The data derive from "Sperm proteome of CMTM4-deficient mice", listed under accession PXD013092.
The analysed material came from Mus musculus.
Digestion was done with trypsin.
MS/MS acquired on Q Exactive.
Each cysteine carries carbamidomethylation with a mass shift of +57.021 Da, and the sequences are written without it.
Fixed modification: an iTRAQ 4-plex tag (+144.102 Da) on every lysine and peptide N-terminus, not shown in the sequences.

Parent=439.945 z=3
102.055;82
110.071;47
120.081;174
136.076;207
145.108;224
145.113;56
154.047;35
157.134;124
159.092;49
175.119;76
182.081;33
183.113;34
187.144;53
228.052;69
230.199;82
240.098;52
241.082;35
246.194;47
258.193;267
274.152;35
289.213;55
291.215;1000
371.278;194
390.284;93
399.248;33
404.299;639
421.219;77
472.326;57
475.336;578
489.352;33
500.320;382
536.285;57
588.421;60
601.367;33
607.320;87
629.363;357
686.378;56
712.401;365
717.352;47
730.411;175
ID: IIEETLALK
Chance of being right: 0.99
Intensity explained: 73%
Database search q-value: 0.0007
Protein: Actin-related protein 2/3 complex subunit 2 (Arpc2, Q9CVB6)
Location: 10-18
Taxon: Mus musculus
Observed mass: 1316.813 Da
Residues whose order the peaks leave open: none
Matched peaks: 102.055: imm E, 145.108: intact tag, 230.199: a1+, 258.193: b1+, 291.215: y1+, 371.278: b2+, 404.299: y2+, 472.326: a3+, 475.336: y3+, 500.320: b3+, 588.421: y4+, 601.367: a4+, 629.363: b4+, 712.401: b5-H2O+, 730.411: b5+